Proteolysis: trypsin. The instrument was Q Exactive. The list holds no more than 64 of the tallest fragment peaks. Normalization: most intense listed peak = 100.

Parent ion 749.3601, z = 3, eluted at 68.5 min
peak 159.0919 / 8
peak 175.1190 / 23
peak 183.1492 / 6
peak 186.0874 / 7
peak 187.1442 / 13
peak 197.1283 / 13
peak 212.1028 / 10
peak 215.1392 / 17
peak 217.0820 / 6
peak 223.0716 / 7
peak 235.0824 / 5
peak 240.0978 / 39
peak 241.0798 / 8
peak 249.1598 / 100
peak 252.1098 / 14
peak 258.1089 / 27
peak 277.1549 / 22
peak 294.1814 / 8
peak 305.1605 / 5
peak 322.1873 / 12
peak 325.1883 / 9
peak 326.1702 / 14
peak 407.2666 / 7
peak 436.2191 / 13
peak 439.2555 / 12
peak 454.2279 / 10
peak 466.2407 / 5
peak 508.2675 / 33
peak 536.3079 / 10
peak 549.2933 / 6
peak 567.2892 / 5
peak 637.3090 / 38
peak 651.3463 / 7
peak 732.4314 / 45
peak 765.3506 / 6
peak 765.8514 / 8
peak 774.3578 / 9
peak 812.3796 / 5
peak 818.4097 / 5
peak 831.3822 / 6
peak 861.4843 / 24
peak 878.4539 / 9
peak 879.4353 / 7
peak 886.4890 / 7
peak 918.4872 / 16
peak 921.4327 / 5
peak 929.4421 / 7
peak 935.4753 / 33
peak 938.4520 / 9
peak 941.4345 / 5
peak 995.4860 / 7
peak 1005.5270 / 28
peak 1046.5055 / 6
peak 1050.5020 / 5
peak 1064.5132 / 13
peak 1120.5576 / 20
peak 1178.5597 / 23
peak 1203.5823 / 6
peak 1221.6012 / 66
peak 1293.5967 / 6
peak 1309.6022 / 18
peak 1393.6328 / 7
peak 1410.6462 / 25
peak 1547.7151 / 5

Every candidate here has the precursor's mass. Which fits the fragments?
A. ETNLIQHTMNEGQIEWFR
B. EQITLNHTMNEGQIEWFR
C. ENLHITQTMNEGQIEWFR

B, namely EQITLNHTMNEGQIEWFR. Compare the matched b and y ions: 12 for A, 15 for B and 10 for C.

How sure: confident
Identified fragments: 159.0919 = W immonium, 175.1190 = y1, 186.0874 = internal GQ, 187.1442 = internal IT-CO, 197.1283 = internal IT-H2O, 215.1392 = internal IT, 240.0978 = b2-H2O, 241.0798 = b2-NH3, 252.1098 = internal NH, 258.1089 = b2, 305.1605 = y2-NH3, 322.1873 = y2, 454.2279 = b4-H2O, 466.2407 = internal TLNH, 508.2675 = y3, 637.3090 = y4, 765.3506 = y12-H2O^2+, 765.8514 = y12-NH3^2+, 774.3578 = y12^2+, 818.4097 = b7-H2O, 831.3822 = y13^2+, 878.4539 = y6, 929.4421 = y15-H2O^2+, 935.4753 = y7, 938.4520 = y15^2+, 1046.5055 = y8-H2O, 1050.5020 = b9-H2O, 1064.5132 = y8, 1178.5597 = y9, 1293.5967 = b11-H2O, 1309.6022 = y10, 1393.6328 = y11-NH3, 1410.6462 = y11, 1547.7151 = y12
Likely co-fragmented peptide: YITDSGEPVELFK [z=2] - 277.1549 = b2, 294.1814 = y2, 407.2666 = y3, 536.3079 = y4, 732.4314 = y6, 1005.5270 = y9, 1120.5576 = y10, 1221.6012 = y11